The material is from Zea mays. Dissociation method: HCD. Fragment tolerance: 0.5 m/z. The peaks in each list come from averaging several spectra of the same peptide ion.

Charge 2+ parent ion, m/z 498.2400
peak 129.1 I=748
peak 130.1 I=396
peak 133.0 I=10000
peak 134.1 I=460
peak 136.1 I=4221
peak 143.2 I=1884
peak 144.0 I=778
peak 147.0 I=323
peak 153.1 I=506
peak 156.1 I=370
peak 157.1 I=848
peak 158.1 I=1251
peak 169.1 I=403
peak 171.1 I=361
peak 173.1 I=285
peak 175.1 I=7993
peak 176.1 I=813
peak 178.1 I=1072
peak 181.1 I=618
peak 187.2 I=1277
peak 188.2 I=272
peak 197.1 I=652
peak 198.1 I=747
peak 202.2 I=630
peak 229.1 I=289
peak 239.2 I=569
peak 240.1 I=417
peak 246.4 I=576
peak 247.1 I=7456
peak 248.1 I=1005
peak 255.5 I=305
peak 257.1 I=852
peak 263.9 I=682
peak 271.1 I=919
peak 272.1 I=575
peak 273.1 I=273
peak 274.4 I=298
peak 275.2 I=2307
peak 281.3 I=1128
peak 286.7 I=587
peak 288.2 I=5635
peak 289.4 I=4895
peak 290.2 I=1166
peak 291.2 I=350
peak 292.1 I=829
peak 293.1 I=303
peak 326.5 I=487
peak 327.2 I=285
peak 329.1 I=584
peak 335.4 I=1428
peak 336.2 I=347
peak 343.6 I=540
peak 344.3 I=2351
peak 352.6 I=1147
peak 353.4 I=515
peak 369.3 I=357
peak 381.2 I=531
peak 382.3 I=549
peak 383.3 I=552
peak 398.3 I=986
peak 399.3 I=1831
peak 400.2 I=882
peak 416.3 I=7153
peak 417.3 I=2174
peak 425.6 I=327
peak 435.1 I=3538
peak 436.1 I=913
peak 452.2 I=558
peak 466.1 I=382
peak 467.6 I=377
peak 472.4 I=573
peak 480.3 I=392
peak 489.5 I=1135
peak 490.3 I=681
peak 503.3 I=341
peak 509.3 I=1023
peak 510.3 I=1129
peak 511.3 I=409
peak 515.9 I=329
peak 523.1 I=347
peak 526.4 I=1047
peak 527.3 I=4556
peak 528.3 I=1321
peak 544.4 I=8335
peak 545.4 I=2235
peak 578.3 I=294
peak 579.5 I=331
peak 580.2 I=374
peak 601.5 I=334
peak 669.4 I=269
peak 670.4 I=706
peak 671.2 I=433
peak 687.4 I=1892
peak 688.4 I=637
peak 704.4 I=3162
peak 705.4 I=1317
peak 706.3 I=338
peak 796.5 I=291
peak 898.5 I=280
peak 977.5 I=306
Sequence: QYC[+57.0215]QQLR
Estimated confidence: 99%
Modifications: carbamidomethylation on C3
Formula: C41H66N14O13S
Bond coverage: 5 of 6
Taxon: Zea mays
Order not fixed by the main ion series: Q1-Y2
Annotated peaks: y1 = 175.1; y2 = 288.2; y3 = 416.3; y4 = 544.4; y5 = 704.4; y5++ = 352.6; b2 = 292.1; b3 = 452.2; b4 = 580.2; y1-H2O = 157.1; y1-NH3 = 158.1; y2-NH3 = 271.1; y3-H2O = 398.3; y3-NH3 = 399.3; y4-H2O = 526.4; y4-NH3 = 527.3; y5-NH3 = 687.4; b2-NH3 = 275.2; b3-NH3 = 435.1; prec-H2O++ = 489.5; Imm-Y = 136.1; y3 M+1 = 417.3; b3-NH3 M+1 = 436.1; y4-NH3 M+1 = 528.3; y4 M+1 = 545.4; y5-NH3 M+1 = 688.4; y5 M+1 = 705.4